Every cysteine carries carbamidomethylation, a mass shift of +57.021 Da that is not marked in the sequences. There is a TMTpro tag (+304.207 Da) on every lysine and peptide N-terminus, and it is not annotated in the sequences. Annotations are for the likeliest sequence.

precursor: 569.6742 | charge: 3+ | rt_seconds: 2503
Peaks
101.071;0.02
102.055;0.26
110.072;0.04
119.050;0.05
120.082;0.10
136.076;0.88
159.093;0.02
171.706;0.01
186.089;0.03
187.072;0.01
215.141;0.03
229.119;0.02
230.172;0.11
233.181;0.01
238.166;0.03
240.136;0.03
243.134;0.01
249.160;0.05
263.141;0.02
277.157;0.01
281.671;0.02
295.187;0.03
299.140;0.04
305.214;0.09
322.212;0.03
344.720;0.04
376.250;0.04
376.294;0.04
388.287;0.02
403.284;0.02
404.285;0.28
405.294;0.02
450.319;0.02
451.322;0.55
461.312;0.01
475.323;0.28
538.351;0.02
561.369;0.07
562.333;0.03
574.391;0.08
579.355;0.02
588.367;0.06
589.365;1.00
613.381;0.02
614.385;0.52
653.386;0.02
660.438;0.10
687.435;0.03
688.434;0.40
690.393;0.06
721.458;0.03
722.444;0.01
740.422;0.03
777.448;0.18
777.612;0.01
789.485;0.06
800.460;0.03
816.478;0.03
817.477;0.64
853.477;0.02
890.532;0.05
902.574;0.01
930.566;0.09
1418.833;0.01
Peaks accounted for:
immonium E: 102.055
immonium Y: 136.076
AN internal: 186.089
EL-CO internal: 215.141
VE internal: 229.119
EL internal: 243.134
LY-CO internal: 249.160
LY internal: 277.157
whole tag: 305.214
a1: 376.294
b1: 404.285
y1: 451.322
b2: 475.323
a3: 561.369
b3: 589.365
y2: 614.385
a4: 660.438
b4: 688.434
y3: 777.448
a5: 789.485
b5: 817.477
y4: 890.532
b6: 930.566
Best candidate: VANVELYYK (0.99)
Modified residues: only the fixed ones; Precursor error: +6.3 ppm; Explained intensity: 81%; Bonds covered: 8 of 8; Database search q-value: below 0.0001; Residues the ladder does not order: none

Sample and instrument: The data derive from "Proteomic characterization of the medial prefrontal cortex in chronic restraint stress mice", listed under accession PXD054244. organism=Mus musculus. Sample conditions: material: medial prefrontal cortex. Cleaved with trypsin. Data were collected on Orbitrap Fusion Lumos.